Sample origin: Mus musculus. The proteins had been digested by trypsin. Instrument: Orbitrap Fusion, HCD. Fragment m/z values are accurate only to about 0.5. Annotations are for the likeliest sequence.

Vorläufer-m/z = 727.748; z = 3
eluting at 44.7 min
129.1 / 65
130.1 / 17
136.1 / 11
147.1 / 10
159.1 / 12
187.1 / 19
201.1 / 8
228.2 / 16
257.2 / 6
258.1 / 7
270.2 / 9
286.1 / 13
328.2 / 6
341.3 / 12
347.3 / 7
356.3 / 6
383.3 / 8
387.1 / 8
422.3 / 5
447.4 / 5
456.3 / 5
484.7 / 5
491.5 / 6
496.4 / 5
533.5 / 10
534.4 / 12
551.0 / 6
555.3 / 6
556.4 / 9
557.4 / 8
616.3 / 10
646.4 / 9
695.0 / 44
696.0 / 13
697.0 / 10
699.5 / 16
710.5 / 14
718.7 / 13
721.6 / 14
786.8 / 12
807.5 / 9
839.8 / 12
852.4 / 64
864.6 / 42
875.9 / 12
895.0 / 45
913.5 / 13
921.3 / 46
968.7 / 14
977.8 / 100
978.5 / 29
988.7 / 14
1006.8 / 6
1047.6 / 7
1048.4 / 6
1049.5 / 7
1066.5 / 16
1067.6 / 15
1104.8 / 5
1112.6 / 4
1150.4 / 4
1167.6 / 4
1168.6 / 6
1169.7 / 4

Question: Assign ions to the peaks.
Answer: 147.1 (y1 +K), 347.3 (y3 +AE), 616.3 (y6 +LGV), 422.3 (y8²⁺ +VQ), 807.5 (y14²⁺), 864.6 (y15²⁺ +N), 921.3 (y16²⁺ +I), 977.8 (y17²⁺ +L), 695.0 (y18³⁺ +K), 228.2 (b2 +VK), 341.3 (b3 +L), 839.8 (b14²⁺), 129.1 (y1-H2O), 258.1 (y2-H2O), 968.7 (y17-H2O²⁺), 710.5 (b12-H2O²⁺)

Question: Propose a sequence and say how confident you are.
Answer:
* VKLINELNEREVQLGVAEK: 0.99

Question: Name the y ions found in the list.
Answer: y1, y3, y6, y8, y14, y15, y16, y17 and y18.